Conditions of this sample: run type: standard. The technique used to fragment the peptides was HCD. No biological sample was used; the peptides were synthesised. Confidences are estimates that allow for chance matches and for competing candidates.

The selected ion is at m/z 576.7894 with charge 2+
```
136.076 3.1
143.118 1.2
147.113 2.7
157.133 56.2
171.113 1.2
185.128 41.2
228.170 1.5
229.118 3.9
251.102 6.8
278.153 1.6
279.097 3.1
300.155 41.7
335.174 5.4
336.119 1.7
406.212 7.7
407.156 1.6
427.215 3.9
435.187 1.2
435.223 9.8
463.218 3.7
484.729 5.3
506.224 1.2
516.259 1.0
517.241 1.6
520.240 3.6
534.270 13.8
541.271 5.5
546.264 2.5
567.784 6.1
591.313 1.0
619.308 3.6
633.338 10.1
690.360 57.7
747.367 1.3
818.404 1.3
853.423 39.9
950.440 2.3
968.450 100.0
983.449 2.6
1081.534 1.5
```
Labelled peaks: 136.076 = imm Y; 147.113 = y1; 157.133 = a2; 185.128 = b2; 229.118 = int LD; 251.102 = int DY-CO; 278.153 = y2; 279.097 = int DY; 300.155 = b3; 335.174 = y3; 336.119 = int DYG; 406.212 = y4; 427.215 = y8^2+; 435.187 = int DYGV; 435.223 = a4; 463.218 = b4; 484.729 = y9^2+; 517.241 = y5-NH3; 520.240 = b5; 534.270 = y5; 541.271 = y10^2+; 567.784 = precursor-H2O^2+; 591.313 = a6; 619.308 = b6; 633.338 = y6; 690.360 = y7; 747.367 = b7; 818.404 = b8; 853.423 = y8; 950.440 = y9-H2O; 968.450 = y9; 1081.534 = y10
Interpretation: ALDYGVQAGMK [secure]
Modifications: none
Molecular formula: C50H81N13O16S
Precursor mass error: -0.2 ppm
Share of listed intensity explained: 97%
Order taken from the database: none